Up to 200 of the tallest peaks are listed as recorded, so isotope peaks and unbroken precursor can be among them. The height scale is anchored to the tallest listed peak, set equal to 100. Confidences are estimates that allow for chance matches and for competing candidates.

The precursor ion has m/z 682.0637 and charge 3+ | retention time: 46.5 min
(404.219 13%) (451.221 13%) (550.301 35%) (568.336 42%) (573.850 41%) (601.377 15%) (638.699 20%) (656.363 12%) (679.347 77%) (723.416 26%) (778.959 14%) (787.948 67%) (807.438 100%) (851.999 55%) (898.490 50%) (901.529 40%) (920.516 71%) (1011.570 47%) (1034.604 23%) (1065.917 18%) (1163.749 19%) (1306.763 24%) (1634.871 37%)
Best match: LEVKEIADILLKEVFER
P(correct): 99%
Also possible: none in contention
Modifications: none
Chemical formula: C94H158N22O28
Calculated mass: 2043.1616 Da
Mass error: +3.8 ppm
Matched intensity: 74%
Bonds covered: 11 of 16
Order taken from the database: L1-E2, I6-D8, F15-R17
Marked peaks: y3 = 451.221; y4 = 550.301; y5 = 679.347; y6 = 807.438; y6²⁺ = 404.219; y7 = 920.516; y9²⁺ = 573.850; y12²⁺ = 723.416; y13²⁺ = 787.948; y14²⁺ = 851.999; y15²⁺ = 901.529; b8 = 898.490; b9 = 1011.570

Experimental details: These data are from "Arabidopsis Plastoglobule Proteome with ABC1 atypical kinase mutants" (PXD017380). The sample analysed here came from Arabidopsis thaliana. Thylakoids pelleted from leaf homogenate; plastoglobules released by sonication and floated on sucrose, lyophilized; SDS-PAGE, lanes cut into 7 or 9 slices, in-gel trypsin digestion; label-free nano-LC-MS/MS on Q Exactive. Recorded for this sample: strain: Col-0; time: 2.5 weeks growth; medium: soil, 16 hour photoperiod. Digestion enzyme: trypsin. Spectra from Q Exactive.